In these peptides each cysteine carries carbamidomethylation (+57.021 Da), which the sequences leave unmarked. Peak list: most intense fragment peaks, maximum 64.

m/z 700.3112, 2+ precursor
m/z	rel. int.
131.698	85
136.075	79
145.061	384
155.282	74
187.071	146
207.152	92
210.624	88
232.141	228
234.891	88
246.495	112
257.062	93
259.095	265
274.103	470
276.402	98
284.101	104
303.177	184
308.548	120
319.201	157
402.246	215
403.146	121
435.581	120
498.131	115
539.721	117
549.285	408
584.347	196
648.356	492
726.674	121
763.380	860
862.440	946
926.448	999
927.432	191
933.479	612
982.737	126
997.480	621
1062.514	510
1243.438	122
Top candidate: SGEEAYDVM[Oxidation]VAGR
Assignment confidence: 99%
Modified residues: oxidation on M9 | Formula: C57H90N16O23S | Theoretical neutral mass: 1398.6085 Da | Stretches of unproven order: S1-G2, G12-R13
Annotation:
m/z 136.08: immonium Y
m/z 145.06: b2
m/z 187.07: internal-GE
m/z 232.14: y2
m/z 259.10: internal-EE
m/z 274.10: b3
m/z 303.18: y3
m/z 402.25: y4
m/z 403.15: b4
m/z 549.29: y5
m/z 648.36: y6
m/z 763.38: y7
m/z 862.44: y8-CH4SO
m/z 926.45: y8
m/z 933.48: y9-CH4SO
m/z 997.48: y9

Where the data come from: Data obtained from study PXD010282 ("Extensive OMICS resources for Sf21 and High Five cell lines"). Species in the dataset: Spodoptera frugiperda and Trichoplusia ni. Conditions of this sample: strain: High Five; material: cells; extract: tryptic peptides, high pH reversed-phase prefractionated; method: MaxQuant Andromeda peak list, HCD FTMS. Proteins were subjected to digestion with trypsin. Multiply charged fragments may be listed at their singly charged m/z, since the data were charge-deconvoluted.